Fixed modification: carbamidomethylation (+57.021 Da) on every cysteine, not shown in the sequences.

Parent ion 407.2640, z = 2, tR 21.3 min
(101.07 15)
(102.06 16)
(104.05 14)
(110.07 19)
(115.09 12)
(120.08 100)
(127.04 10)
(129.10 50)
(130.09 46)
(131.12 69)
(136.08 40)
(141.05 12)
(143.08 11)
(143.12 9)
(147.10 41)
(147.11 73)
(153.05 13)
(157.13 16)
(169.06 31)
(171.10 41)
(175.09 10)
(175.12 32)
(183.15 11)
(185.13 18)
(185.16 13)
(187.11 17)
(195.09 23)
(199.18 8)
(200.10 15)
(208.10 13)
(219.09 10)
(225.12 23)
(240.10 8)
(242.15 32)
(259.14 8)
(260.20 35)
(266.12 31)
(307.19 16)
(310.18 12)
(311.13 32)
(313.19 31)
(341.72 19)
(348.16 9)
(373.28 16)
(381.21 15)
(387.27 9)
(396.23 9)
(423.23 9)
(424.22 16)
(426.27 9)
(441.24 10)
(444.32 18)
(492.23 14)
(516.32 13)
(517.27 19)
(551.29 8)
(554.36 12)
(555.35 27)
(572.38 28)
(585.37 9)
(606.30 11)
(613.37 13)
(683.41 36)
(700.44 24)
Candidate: LQQALLK
Reliability: near certain
Alternative assignments: none found
Molecular formula: C37H68N10O10; Theoretical neutral mass: 812.5120 Da; Mass error: +1.8 ppm; Explained intensity: 36%; Backbone bonds with an ion: 6 of 6; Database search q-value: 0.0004; From protein: Ion transport domain-containing protein (CHLRE_09g390578v5, A0A2K3DE40); Position in protein: 1126-1132; Taxon: Chlamydomonas reinhardtii; Neutral mass: 812.513 Da
Ion assignments: 101.07 is Q immonium; 129.10 is y(1)-H2O+; 130.09 is y(1)-NH3+; 147.11 is y(1)+; 225.12 is b(2)-NH3+; 242.15 is b(2)+; 260.20 is y(2)+; 313.19 is internal QAL; 373.28 is y(3)+; 423.23 is b(4)-H2O+; 424.22 is b(4)-NH3+; 426.27 is internal QALL; 441.24 is b(4)+; 444.32 is y(4)+; 555.35 is y(5)-NH3+; 572.38 is y(5)+; 683.41 is y(6)-NH3+; 700.44 is y(6)+

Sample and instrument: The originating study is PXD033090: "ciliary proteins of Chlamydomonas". Organism(s): Chlamydomonas reinhardtii. The sample: strain: 21gr (CC-1690, mt+); genotype: wild type; material: cilia. Digestion of the proteins employed trypsin. Instrument and fragmentation method: Q Exactive HF, HCD.